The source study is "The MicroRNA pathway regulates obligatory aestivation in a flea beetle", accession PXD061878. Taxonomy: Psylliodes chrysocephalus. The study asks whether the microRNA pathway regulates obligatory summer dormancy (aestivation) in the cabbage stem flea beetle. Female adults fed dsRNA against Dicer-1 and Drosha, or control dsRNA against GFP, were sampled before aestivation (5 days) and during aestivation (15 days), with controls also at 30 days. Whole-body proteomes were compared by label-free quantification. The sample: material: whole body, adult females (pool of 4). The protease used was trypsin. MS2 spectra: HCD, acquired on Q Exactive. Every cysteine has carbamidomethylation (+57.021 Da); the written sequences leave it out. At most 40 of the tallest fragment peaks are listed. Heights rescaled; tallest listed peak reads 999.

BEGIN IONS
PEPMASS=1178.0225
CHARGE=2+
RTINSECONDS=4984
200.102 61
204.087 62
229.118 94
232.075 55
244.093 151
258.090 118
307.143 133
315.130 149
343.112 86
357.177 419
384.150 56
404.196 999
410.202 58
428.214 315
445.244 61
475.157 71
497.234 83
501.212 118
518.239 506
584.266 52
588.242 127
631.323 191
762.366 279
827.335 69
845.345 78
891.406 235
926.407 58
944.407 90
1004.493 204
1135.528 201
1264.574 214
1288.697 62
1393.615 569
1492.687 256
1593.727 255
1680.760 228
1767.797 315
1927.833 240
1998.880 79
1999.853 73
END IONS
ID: IDQACSSTVEEMLEMLNPCK
Confidence: 0.99
Formula: C95H159N25O36S4
Monoisotopic mass: 2354.0262 Da
Mass error: +1.8 ppm
From protein: Uncharacterized protein (PSYICH_LOCUS2983, A0A9P0CMK9)
Residues: 131-150
Order not shown by the fragments: I1-D2, C19-K20
Fragment assignments:
307.143 → y2+
404.196 → y3+
518.239 → y4+
631.323 → y5+
762.366 → y6+
891.406 → y7+
1004.493 → y8+
1135.528 → y9+
1264.574 → y10+
1393.615 → y11+
1492.687 → y12+
1593.727 → y13+
1680.760 → y14+
1767.797 → y15+
1927.833 → y16+
1998.880 → y17+
229.118 → b2+
357.177 → b3+
428.214 → b4+
588.242 → b5+
501.212 → y4-NH3+
410.202 → b4-H2O+
845.345 → b8-H2O+
944.407 → b9-H2O+
200.102 → QA internal
232.075 → AC internal
244.093 → DQ internal
258.090 → PC internal
315.130 → DQA internal
475.157 → DQAC internal